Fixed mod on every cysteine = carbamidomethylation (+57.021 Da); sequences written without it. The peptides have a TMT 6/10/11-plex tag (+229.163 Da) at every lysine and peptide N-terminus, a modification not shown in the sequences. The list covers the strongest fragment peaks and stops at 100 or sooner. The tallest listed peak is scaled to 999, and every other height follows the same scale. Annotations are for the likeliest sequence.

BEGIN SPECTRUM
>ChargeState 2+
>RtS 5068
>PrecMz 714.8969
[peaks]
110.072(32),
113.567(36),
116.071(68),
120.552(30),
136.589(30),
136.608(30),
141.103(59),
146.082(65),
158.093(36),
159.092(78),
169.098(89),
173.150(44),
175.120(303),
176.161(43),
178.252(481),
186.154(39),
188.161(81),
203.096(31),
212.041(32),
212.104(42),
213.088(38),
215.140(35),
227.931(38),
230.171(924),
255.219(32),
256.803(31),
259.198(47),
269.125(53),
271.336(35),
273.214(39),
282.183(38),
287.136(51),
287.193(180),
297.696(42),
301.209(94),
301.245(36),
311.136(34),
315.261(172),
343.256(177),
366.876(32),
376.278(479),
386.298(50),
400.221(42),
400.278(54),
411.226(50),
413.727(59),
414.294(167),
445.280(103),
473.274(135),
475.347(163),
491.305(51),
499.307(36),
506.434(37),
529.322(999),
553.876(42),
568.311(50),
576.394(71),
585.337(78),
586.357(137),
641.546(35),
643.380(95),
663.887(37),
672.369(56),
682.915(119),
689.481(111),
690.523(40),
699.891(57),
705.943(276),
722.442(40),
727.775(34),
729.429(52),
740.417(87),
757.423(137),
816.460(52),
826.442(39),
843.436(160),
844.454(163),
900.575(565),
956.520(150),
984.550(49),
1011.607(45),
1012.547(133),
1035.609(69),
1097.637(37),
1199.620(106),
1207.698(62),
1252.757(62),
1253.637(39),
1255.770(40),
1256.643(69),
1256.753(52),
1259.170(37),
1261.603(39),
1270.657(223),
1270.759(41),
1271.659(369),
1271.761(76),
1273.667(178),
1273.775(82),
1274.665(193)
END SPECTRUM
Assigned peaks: 175.12 y1+ +R, 585.34 y5+, 672.37 y6+ +S, 843.44 y8+ +GN, 956.52 y9+ +L, 287.19 b1+ +G, 473.27 b2+ +W, 586.36 b3+ +L, 643.38 b4+ +G, 757.42 b5+ +N, 844.45 b6+ +S, 1012.55 b8+ +PA, 158.09 y1-NH3+, 287.14 y2-NH3+, 400.22 y3-NH3+, 568.31 y5-NH3+, 826.44 b6-H2O+, 259.20 a1+, 445.28 a2+, 729.43 a5+, 816.46 a6+, 984.55 a8+, 159.09 imm. W, 230.17 intact tag
Top candidate: GWLGNSPALQ(deam)R
Est. probability: 0.99
Chemical formula: C61[13C]4H102N17[15N]O18
Precursor error: +4.8 ppm
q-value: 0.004
Protein match: Polysulphide reductase NrfD (Dhaf_3359, B8G2M7)
Position in protein: 32-42

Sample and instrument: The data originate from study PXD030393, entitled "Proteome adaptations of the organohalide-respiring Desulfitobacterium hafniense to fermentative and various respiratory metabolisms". The sample was obtained from Desulfitobacterium hafniense DCB-2. Sample details: strain: DCB-2; material: cells; extract: OFF-Gel peptide fraction; fraction: 06. The digest was prepared with trypsin. The mass spectrometer used was Orbitrap Fusion Lumos, with HCD as the fragmentation method.